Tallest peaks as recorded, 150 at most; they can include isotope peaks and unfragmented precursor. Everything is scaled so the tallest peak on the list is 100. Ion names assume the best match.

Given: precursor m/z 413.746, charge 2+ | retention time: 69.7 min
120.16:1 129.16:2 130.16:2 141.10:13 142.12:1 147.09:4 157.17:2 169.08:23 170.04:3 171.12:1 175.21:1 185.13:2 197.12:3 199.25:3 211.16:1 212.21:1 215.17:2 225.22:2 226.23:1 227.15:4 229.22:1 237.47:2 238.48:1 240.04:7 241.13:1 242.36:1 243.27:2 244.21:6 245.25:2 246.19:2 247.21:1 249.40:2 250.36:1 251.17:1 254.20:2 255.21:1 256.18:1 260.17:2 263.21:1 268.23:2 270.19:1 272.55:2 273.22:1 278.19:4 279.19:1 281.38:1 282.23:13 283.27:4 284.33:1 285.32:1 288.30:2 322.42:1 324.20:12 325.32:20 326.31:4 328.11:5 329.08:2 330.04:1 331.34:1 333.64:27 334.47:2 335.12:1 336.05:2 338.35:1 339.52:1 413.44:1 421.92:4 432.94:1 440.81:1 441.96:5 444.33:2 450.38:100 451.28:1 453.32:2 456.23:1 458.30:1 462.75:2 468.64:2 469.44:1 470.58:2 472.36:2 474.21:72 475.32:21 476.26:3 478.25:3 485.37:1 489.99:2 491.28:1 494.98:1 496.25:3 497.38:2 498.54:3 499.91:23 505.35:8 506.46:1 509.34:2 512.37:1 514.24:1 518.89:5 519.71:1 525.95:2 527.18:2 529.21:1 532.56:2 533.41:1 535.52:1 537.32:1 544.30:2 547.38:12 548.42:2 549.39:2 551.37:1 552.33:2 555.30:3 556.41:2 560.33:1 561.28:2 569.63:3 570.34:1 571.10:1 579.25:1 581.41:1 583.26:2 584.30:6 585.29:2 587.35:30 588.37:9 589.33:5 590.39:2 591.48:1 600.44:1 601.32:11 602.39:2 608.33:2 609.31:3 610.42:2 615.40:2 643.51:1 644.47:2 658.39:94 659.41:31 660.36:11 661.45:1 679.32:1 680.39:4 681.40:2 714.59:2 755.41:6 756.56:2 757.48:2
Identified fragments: 147.09 (y(1) +K), 278.19 (y(2) +M), 474.21 (y(4) +PV), 587.35 (y(5) +I), 658.39 (y(6) +A), 755.41 (y(7) +P), 169.08 (b(2) +AP), 240.04 (b(3) +A), 450.38 (b(5) +IP), 680.39 (b(7) +VM), 129.16 (y(1)-H2O), 141.10 (a(2)), 451.28 (b(5) 13C), 475.32 (y(4) 13C), 588.37 (y(5) 13C), 659.41 (y(6) 13C), 681.40 (b(7) 13C), 756.56 (y(7) 13C)
Candidate sequences:
1. APAIPVMK [0.99]
Calculated monoisotopic mass: 825.4782 Da
Share of listed intensity explained: 54%
Cleavages seen: 7 of 7
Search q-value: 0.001
Source protein: 2Fe-2S ferredoxin (B9G79_02955, A0A1Z3N554)
Protein positions: 128-135
Species: Bdellovibrio bacteriovorus
Neutral mass: 825.477 Da

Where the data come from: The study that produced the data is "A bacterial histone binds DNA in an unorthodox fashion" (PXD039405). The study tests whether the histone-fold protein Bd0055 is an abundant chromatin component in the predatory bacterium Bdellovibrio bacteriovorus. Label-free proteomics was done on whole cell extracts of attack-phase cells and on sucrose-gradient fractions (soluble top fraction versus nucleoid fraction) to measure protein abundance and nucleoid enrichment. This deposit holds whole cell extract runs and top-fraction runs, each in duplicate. Recorded for this sample: organism: Bdellovibrio bacteriovorus; material: cells; extract: sucrose gradient top fraction (soluble cytosolic proteins); method: LTQ Orbitrap Velos, CID, 120 min stepped gradient. The digesting enzyme was trypsin. The fragmentation method was CID. Fragment m/z values are accurate only to about 0.5.